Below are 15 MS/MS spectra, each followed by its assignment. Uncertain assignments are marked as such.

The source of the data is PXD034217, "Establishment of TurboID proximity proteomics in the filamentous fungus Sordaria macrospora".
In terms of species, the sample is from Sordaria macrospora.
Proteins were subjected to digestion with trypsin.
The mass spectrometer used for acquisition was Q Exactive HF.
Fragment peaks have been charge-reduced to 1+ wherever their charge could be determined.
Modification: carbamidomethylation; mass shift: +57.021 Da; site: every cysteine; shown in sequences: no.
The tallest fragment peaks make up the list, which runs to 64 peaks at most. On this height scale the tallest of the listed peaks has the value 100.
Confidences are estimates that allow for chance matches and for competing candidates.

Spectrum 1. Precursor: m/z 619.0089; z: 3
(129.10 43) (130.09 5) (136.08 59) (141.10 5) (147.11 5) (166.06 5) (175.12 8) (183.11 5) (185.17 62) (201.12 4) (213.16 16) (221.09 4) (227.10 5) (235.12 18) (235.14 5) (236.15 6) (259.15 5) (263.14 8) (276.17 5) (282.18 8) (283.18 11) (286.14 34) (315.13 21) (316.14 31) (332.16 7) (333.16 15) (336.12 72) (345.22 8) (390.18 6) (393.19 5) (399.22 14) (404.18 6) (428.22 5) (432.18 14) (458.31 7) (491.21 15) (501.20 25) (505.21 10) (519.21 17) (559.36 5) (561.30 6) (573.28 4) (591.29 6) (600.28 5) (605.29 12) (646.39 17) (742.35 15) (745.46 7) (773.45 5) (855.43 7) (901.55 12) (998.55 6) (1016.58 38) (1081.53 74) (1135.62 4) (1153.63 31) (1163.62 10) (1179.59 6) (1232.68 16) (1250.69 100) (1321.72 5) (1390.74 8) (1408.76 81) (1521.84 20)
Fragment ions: -
Best hit: none found

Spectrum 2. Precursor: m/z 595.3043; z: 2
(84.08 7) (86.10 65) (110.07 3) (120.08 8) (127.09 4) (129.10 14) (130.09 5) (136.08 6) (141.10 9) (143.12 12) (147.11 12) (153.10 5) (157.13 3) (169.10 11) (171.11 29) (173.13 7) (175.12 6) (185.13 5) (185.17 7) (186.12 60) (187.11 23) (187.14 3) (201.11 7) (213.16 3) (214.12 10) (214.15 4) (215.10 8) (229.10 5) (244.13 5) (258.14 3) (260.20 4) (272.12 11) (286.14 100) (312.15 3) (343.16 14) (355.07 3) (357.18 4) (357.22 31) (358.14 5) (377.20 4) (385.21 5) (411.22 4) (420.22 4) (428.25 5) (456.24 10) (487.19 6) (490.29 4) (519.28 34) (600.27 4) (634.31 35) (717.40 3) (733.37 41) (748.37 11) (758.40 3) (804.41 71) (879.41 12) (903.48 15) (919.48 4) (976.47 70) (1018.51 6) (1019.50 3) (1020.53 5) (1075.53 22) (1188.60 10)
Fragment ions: {"175.12": "y1 +R", "804.41": "y7", "903.48": "y8 +V", "1018.51": "y9 +D", "1075.53": "y10 +G", "171.11": "b2 +IG", "286.14": "b3 +D", "385.21": "b4 +V", "153.10": "b2-H2O", "143.12": "a2", "258.14": "a3", "357.22": "a4", "272.12": "int(GDV)", "86.10": "Imm-L/I"}
Best hit: IGDVTGRNNSR picked at isotope +1 - 95%
Chemical formula: C46H81N19O18
Calculated monoisotopic mass: 1187.6007 Da
Bonds covered: 5 of 10
Taxon: Sordaria macrospora
Stretches of unproven order: T5-S10

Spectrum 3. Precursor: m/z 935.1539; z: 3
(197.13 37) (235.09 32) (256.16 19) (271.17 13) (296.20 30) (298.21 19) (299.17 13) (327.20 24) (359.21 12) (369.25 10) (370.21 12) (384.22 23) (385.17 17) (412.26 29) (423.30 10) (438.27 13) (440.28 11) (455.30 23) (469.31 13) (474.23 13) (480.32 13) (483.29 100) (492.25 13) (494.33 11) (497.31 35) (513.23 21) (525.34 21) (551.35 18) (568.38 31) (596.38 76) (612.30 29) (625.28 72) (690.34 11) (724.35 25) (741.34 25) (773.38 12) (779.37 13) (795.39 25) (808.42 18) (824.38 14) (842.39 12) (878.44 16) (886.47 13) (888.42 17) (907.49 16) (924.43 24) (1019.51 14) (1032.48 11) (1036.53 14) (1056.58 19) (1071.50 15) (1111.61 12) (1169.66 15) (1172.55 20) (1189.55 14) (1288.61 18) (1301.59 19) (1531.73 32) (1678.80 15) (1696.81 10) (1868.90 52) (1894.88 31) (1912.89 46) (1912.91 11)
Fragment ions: {"235.09": "y2 +TD", "625.28": "y5 +KDF", "724.35": "y6 +V", "795.39": "y7 +A", "924.43": "y8 +E", "1071.50": "y9 +F", "1172.55": "y10 +T", "1301.59": "y11 +E", "1912.89": "y18", "298.21": "b3 +LAI", "369.25": "b4 +A", "440.28": "b5 +A", "497.31": "b6 +G", "596.38": "b7 +V", "1894.88": "y18-H2O", "469.31": "a6", "568.38": "a7", "256.16": "int(AIA)", "296.20": "int(VPV)", "299.17": "int(AAGV)", "327.20": "int(AIAA)", "385.17": "int(PGTE)", "492.25": "int(KDFT)", "513.23": "int(PGTEGA)"}
Best hit: LAIAAGVPVVPGTEGAVETFEAVKDFTD - 99%
Chemical formula: C127H199N29O42
Calculated monoisotopic mass: 2802.4327 Da
Bonds covered: 14 of 27
Taxon: Sordaria macrospora
Stretches of unproven order: L1-I3, P8-V10, P11-V17, K24-F26, T27-D28

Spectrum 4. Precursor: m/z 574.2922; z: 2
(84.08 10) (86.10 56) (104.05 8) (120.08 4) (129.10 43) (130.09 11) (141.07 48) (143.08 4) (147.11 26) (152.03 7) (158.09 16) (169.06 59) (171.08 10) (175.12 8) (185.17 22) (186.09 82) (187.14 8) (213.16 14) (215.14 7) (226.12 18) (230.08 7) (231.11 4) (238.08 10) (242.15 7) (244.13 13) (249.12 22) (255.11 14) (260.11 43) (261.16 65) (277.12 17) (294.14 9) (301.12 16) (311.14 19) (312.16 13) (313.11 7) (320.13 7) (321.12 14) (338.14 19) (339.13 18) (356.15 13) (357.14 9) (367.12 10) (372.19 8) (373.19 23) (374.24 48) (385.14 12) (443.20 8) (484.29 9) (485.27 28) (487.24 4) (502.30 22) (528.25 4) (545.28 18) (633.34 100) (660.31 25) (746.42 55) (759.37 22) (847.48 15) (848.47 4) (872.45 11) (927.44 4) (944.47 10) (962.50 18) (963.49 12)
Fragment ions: {"147.11": "y1 +K", "261.16": "y2 +N", "374.24": "y3 +L", "502.30": "y4 +Q", "633.34": "y5 +M", "746.42": "y6 +I", "847.48": "y7 +T", "962.50": "y8 +S[Formyl]", "186.09": "b2 +AN", "301.12": "b3 +S[Formyl]", "129.10": "y1-H2O", "130.09": "y1-NH3", "244.13": "y2-NH3", "484.29": "y4-H2O", "485.27": "y4-NH3", "169.06": "b2-NH3", "385.14": "b4-NH3", "158.09": "a2", "187.14": "int(TI-CO)", "215.14": "int(TI)", "230.08": "int(NS[Formyl])", "242.15": "int(QL)", "260.11": "int(MQ)", "373.19": "int(IMQ)", "84.08": "Imm-K-NH3", "86.10": "Imm-L/I", "104.05": "Imm-M"}
Best hit: ANS[Formyl]TIMQLNK - 85%
Chemical formula: C47H82N14O17S
Calculated monoisotopic mass: 1146.5703 Da
Bonds covered: 8 of 9
Taxon: Sordaria macrospora
Stretches of unproven order: A1-N2

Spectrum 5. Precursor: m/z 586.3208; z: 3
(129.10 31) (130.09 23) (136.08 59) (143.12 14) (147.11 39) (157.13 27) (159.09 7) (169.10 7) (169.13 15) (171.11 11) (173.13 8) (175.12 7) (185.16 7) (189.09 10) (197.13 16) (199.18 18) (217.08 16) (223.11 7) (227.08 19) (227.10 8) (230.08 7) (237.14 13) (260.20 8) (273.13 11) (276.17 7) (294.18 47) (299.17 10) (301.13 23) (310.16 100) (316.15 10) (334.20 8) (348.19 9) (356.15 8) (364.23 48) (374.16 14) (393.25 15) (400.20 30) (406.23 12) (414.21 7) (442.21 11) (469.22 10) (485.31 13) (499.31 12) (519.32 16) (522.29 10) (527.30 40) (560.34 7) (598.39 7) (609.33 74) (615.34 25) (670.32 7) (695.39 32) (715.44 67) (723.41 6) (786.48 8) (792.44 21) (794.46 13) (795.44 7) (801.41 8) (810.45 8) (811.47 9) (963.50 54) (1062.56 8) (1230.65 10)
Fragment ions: {"147.11": "y1 +K", "294.18": "y2 +F", "393.25": "y3 +V", "197.13": "y3++", "522.29": "y4 +E", "609.33": "y5 +S", "963.50": "y6 +K[Biotin]", "1062.56": "y7 +V", "1230.65": "y9 +PA", "364.23": "b3 +LLH", "527.30": "b4 +Y", "695.39": "b6 +PA", "794.46": "b7 +V", "129.10": "y1-H2O", "130.09": "y1-NH3", "199.18": "a2", "499.31": "a4", "143.12": "int(AV-CO)", "169.10": "int(PA)", "171.11": "int(AV)", "189.09": "int(SE-CO)", "217.08": "int(SE)", "273.13": "int(HY-CO)", "301.13": "int(HY)", "316.15": "int(SEV)", "414.21": "int(LHY)", "442.21": "int(K[Biotin]S)", "469.22": "int(HYPA)", "136.08": "Imm-Y"}
Best hit: LLHYPAVK[Biotin]SEVFK - 90%
Chemical formula: C84H129N19O20S
Calculated monoisotopic mass: 1755.9382 Da
Bonds covered: 9 of 12
Taxon: Sordaria macrospora
Stretches of unproven order: L1-H3, P5-A6

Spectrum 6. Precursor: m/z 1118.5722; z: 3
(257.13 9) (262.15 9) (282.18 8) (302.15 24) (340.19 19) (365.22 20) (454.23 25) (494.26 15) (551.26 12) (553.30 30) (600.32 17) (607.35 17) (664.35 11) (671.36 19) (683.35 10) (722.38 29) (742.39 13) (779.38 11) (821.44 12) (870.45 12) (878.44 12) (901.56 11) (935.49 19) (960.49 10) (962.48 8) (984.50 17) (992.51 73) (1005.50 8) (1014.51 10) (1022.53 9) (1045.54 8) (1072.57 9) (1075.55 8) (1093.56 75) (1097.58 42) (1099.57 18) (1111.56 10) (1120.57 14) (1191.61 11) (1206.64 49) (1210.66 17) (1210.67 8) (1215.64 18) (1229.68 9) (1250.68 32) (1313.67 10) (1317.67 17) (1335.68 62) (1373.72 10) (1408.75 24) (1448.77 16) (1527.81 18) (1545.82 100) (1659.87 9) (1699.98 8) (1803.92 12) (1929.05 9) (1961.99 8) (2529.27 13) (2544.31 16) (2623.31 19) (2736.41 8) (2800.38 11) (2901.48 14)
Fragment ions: {"365.22": "y3 +FAK", "494.26": "y4 +E", "607.35": "y5 +L", "722.38": "y6 +D", "821.44": "y7 +V", "935.49": "y8 +N", "992.51": "y9 +G", "1093.56": "y10 +T", "1206.64": "y11 +L", "1335.68": "y12 +E", "1448.77": "y13 +I", "302.15": "b3 +AVM", "600.32": "b7", "671.36": "b8 +A", "742.39": "b9 +A", "870.45": "b10 +Q", "984.50": "b11 +N", "1097.58": "b12 +I", "1210.66": "b13 +L", "1373.72": "b14 +Y", "1075.55": "y10-H2O", "1317.67": "y12-H2O", "1111.56": "precursor-H2O+++"}
Best hit: AVMLGGAAAQNILYSAGSNP[Oxidation]IELTGNVDLEFAK picked at isotope +3 - 99%
Chemical formula: C147H236N38O49S
Calculated monoisotopic mass: 3349.6864 Da
Bonds covered: 20 of 32
Stretches of unproven order: A1-M3, L4-A7, S15-P20, F31-K33

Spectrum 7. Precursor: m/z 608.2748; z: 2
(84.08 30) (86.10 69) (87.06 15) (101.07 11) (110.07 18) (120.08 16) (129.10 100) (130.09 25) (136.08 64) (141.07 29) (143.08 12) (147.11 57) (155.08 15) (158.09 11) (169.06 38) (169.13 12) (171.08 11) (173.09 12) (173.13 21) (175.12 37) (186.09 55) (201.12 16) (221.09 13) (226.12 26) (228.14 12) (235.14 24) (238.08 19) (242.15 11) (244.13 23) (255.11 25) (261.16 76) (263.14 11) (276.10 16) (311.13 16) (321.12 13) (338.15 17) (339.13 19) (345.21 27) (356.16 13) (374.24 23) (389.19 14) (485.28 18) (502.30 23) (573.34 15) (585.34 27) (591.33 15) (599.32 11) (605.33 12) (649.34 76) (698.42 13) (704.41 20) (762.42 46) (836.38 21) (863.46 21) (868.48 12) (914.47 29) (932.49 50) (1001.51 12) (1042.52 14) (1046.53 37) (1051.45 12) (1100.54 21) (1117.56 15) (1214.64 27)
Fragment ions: {"175.12": "y1 +R", "836.38": "y6", "1051.45": "y9 +GSA", "221.09": "b2 +YG", "158.09": "y1-NH3", "101.07": "Imm-Q", "136.08": "Imm-Y"}
Best hit: YGSASEWQMR picked at isotope +1 - 45%

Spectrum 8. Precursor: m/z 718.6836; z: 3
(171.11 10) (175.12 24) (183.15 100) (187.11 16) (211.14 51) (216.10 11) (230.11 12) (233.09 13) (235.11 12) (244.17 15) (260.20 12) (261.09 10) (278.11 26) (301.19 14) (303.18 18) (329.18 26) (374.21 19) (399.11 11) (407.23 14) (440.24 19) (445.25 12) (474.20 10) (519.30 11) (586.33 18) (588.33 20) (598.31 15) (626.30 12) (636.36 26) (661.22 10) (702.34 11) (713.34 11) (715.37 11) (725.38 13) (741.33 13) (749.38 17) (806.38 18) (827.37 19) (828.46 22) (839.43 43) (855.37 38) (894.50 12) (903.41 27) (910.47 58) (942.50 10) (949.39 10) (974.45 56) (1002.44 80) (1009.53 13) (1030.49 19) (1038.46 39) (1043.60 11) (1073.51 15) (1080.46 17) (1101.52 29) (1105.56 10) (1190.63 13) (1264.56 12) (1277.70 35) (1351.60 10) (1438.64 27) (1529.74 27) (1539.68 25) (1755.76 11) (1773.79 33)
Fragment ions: {"175.12": "y1 +R", "303.18": "y3 +GA", "440.24": "y4 +H", "626.30": "y6 +S[Formyl]A", "741.33": "y7 +D", "855.37": "y8 +N", "1002.44": "y9 +F", "1101.52": "y10 +V", "1351.60": "y12 +SY", "1438.64": "y13 +S", "1539.68": "y14 +T", "1773.79": "y16 +YA", "171.11": "b2 +AV", "1755.76": "y16-H2O", "374.21": "int(PIY)", "445.25": "int(PIYA)"}
Best hit: AVPIYATSSYVFNDS[Formyl]AHGAR - 70% or AVPIYATSS[Formyl]YVFNDSAHGAR - 10%

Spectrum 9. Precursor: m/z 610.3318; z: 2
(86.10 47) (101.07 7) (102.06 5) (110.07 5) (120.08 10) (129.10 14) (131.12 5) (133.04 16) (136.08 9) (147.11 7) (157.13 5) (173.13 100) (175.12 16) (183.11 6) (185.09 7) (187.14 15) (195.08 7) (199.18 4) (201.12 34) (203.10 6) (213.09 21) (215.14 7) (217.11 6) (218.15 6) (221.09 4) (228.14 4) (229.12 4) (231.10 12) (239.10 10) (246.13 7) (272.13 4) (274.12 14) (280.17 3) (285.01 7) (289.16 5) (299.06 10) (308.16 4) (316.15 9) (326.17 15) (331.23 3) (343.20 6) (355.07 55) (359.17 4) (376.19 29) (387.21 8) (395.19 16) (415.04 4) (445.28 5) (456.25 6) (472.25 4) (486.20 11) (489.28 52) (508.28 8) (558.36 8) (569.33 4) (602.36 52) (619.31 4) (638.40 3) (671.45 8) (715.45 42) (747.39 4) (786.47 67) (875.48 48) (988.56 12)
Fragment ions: {"175.12": "y1 +R", "289.16": "y2 +N", "376.19": "y3 +S", "489.28": "y4 +L", "602.36": "y5 +I", "715.45": "y6 +L", "875.48": "y7 +C", "988.56": "y8 +L", "231.10": "b2 +ET", "272.13": "y2-NH3", "359.17": "y3-NH3", "472.25": "y4-NH3", "213.09": "b2-H2O", "326.17": "b3-H2O", "486.20": "b4-H2O", "102.06": "a1", "203.10": "a2", "173.13": "int(LS-CO)", "183.11": "int(LS-H2O)", "187.14": "int(TL-CO)", "201.12": "int(LS)", "215.14": "int(TL)", "246.13": "int(LC-CO)", "274.12": "int(LC)", "387.21": "int(LCL)", "86.10": "Imm-L/I", "133.04": "Imm-C(cam)"}
Best hit: ETLCLILSNR picked at isotope +1 - 99%
Chemical formula: C51H91N15O17S
Calculated monoisotopic mass: 1217.6438 Da
Bonds covered: 8 of 9
Taxon: Sordaria macrospora
Stretches of unproven order: E1-T2

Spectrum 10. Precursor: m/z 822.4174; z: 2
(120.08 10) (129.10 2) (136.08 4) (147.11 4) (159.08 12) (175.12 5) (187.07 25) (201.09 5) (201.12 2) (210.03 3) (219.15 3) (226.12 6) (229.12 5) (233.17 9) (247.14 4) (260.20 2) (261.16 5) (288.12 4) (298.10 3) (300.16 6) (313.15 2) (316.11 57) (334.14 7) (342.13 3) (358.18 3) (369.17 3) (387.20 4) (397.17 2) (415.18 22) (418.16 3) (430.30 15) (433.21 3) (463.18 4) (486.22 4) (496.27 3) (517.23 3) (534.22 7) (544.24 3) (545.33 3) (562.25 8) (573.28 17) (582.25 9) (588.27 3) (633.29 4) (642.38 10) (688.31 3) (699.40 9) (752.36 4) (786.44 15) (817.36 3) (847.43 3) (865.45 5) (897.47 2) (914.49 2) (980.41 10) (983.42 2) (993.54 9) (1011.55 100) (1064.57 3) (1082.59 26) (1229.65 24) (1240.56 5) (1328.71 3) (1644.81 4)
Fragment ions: {"147.11": "y1 +K", "260.20": "y2 +I", "430.30": "y4 +GL", "545.33": "y5 +N[Deamidated]", "642.38": "y6 +P", "699.40": "y7 +G", "786.44": "y8 +S", "914.49": "y9 +Q", "1011.55": "y10 +P", "1082.59": "y11 +A", "1229.65": "y12 +F", "1328.71": "y13 +V", "187.07": "b2 +DA", "316.11": "b3 +E", "415.18": "b4 +V", "562.25": "b5 +F", "633.29": "b6 +A", "129.10": "y1-H2O", "897.47": "y9-NH3", "993.54": "y10-H2O", "1064.57": "y11-H2O", "298.10": "b3-H2O", "397.17": "b4-H2O", "544.24": "b5-H2O", "159.08": "a2", "288.12": "a3", "201.09": "int(AE)", "201.12": "int(EV-CO)", "219.15": "int(VF-CO)", "226.12": "int(PQ)", "229.12": "int(EV)", "247.14": "int(VF)", "300.16": "int(AEV)", "313.15": "int(PQS)", "496.27": "int(PN[Deamidated]GLI)", "582.25": "int(PQSGPN[Deamidated])", "120.08": "Imm-F"}
Best hit: DAEVFAPQSGPN[Deamidated]GLIK - 99%
Chemical formula: C73H114N18O25
Calculated monoisotopic mass: 1642.8203 Da
Bonds covered: 13 of 15
Taxon: Sordaria macrospora
Stretches of unproven order: D1-A2, G13-L14

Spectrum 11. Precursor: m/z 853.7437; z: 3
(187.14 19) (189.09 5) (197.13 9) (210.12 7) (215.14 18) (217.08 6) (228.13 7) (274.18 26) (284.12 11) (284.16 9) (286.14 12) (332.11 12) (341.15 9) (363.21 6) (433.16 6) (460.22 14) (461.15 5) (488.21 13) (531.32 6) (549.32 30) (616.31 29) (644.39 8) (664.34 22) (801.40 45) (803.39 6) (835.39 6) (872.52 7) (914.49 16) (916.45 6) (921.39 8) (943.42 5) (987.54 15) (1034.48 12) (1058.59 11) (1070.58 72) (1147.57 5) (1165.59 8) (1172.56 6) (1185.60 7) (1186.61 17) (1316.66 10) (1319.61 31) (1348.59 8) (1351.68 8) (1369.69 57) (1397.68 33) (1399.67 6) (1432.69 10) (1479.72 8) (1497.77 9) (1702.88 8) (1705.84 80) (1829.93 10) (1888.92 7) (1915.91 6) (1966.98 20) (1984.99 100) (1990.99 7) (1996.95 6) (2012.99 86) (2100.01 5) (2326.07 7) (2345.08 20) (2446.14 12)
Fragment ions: {"549.32": "y4", "664.34": "y5 +D", "801.40": "y6 +H", "914.49": "y7 +L", "2345.08": "y21", "2446.14": "y22 +T", "215.14": "b2 +IT", "1996.95": "y18-NH3", "197.13": "b2-H2O", "284.16": "b3-H2O", "187.14": "a2", "274.18": "a3", "284.12": "int(PGE)", "332.11": "int(SED)", "341.15": "int(PGEG)", "433.16": "int(TSED)", "488.21": "int(PGEGF)", "616.31": "int(PGEGFK)"}
Best hit: ITSEDPGEGFKPSNGELHDLNFR - 40%

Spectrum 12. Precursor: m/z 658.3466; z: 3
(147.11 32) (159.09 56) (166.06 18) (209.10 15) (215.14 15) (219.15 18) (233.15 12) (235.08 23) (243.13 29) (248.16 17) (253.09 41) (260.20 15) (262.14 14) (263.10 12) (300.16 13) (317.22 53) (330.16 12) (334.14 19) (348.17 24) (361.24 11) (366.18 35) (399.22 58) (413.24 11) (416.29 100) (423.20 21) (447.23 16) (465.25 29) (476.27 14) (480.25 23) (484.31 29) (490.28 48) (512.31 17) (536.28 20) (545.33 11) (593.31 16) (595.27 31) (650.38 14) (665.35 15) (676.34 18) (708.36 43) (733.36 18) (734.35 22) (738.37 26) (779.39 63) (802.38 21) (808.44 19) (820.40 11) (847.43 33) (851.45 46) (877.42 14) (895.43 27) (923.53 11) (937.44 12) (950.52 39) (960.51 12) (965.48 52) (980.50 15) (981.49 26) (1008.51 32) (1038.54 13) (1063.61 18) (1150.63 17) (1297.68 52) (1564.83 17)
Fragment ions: -
Best hit: no peptide assigned

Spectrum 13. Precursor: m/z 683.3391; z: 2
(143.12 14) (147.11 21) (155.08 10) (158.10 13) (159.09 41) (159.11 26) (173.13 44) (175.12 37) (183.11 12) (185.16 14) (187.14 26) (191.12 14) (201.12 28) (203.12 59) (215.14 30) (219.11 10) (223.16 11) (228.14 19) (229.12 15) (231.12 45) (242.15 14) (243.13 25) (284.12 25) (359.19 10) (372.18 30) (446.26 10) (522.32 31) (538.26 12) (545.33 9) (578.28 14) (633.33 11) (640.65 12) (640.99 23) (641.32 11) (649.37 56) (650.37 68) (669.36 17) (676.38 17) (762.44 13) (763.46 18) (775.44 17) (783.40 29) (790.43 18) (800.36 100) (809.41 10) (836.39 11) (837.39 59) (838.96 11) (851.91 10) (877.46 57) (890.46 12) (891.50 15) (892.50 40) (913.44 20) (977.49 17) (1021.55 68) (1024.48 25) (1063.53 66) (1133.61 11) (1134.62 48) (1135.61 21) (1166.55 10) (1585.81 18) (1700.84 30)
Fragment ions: {"147.11": "y1 +K", "578.28": "y5", "790.43": "y7 +LV", "877.46": "y8 +S", "1063.53": "y9 +W", "284.12": "b3-H2O", "159.09": "Imm-W"}
Best hit: DSVWSLVDNTTK picked at isotope +1 - 85%
Chemical formula: C59H93N15O22
Calculated monoisotopic mass: 1363.6620 Da
Bonds covered: 5 of 11
Taxon: Sordaria macrospora
Stretches of unproven order: D1-V3, L6-V7, D8-T11

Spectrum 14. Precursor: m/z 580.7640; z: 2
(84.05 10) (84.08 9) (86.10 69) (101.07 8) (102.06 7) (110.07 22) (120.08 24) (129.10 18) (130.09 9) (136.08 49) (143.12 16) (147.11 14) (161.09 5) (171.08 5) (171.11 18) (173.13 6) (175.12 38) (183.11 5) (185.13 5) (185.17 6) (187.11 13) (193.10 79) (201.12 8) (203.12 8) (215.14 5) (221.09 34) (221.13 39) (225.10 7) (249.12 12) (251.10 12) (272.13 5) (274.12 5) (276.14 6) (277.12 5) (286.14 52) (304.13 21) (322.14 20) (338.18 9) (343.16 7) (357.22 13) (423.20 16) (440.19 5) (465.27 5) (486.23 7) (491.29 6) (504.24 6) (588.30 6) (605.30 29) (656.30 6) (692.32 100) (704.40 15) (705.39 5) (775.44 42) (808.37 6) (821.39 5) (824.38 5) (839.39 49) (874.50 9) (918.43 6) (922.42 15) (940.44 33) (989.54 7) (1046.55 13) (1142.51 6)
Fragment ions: {"175.12": "y1 +R", "504.24": "y4 +T[Formyl]AE", "692.32": "y6 +ST", "839.39": "y7 +F", "940.44": "y8 +T", "221.09": "b2 +GY", "322.14": "b3 +T", "486.23": "y4-H2O", "821.39": "y7-H2O", "922.42": "y8-H2O", "304.13": "b3-H2O", "193.10": "a2", "221.13": "int(TF-CO)", "249.12": "int(TF)", "84.05": "Imm-E-H2O", "102.06": "Imm-E", "120.08": "Imm-F", "136.08": "Imm-Y"}
Best hit: GYTFSTT[Formyl]AER - 80%

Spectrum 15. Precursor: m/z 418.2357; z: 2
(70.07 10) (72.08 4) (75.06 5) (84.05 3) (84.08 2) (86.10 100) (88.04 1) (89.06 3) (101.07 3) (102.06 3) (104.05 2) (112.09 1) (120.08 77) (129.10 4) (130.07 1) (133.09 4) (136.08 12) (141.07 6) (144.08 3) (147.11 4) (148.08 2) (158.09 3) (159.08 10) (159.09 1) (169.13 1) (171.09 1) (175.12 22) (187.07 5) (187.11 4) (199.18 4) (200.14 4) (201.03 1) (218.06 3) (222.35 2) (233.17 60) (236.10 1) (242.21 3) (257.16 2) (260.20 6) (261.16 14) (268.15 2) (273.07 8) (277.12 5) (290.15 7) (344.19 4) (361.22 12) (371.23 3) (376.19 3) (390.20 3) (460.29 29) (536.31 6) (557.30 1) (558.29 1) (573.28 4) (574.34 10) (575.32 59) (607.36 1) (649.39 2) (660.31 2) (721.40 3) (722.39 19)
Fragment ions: {"175.12": "y1 +R", "361.22": "y3 +SV", "460.29": "y4 +V", "575.32": "y5 +N[Deamidated]", "722.39": "y6 +F", "261.16": "b2 +LF", "376.19": "b3 +N[Deamidated]", "158.09": "y1-NH3", "257.16": "y2-NH3", "344.19": "y3-NH3", "557.30": "y5-H2O", "558.29": "y5-NH3", "233.17": "a2", "187.11": "int(VS)", "72.08": "Imm-V", "86.10": "Imm-L/I", "112.09": "Imm-R-NH3", "120.08": "Imm-F"}
Best hit: LFN[Deamidated]VSVR - 99%
Chemical formula: C38H62N10O11
Calculated monoisotopic mass: 834.4600 Da
Bonds covered: 5 of 6
Taxon: Sordaria macrospora
Stretches of unproven order: S5-V6